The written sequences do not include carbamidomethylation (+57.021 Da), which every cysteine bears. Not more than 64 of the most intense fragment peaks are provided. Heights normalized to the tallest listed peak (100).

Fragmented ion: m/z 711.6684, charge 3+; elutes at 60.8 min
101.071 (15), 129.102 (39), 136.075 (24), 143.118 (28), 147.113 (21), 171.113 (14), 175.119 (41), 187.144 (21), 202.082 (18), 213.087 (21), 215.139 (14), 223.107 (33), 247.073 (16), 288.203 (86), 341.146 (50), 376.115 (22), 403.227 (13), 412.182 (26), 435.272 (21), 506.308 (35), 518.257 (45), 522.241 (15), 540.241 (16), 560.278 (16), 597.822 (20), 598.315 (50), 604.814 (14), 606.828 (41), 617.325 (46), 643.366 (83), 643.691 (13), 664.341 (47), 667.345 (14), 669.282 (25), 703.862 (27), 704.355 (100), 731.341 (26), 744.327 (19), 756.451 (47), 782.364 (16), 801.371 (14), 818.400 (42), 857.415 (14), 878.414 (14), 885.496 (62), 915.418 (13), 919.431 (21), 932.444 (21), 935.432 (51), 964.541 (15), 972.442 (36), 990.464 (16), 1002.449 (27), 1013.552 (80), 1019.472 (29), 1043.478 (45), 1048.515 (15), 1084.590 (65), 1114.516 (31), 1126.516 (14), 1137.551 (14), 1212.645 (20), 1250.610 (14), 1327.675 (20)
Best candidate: SYNIHELDAASNNSVDDIR
Reliability: confident, 99%
Could also be: nothing close
PTMs: none
Monoisotopic mass: 2131.9770 Da
Mass error: +3.0 ppm
Matched intensity: 36%
Bonds covered: 13 of 18
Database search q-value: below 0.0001
Observed mass: 2131.983 Da
Residues whose order the peaks leave open: S1-E6
Identified fragments: 704.355 is y6+ | 288.203 is y2+ | 617.325 is y5+ | 1043.478 is b9+ | 518.257 is y4+ | 818.400 is y7+ | 175.119 is y1+ | 972.442 is b8+ | 223.107 is a2+ | 1114.516 is b10+ | 1019.472 is y9+ | 1002.449 is y9-NH3+ | 136.075 is immonium Y | 932.444 is y8+ | 744.327 is b6+ | 522.241 is b9++ | 857.415 is b7+ | 801.371 is y7-NH3+ | 403.227 is y3+ | 915.418 is y8-NH3+

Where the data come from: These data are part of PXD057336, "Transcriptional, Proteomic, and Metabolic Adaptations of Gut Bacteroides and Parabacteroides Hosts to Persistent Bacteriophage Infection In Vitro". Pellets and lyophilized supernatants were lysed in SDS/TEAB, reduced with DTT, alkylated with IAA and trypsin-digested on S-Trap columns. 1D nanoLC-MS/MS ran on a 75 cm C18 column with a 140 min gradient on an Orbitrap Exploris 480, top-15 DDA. Digestion protease: trypsin. The fragmentation method was HCD, and the measurements were made on Orbitrap Exploris 480.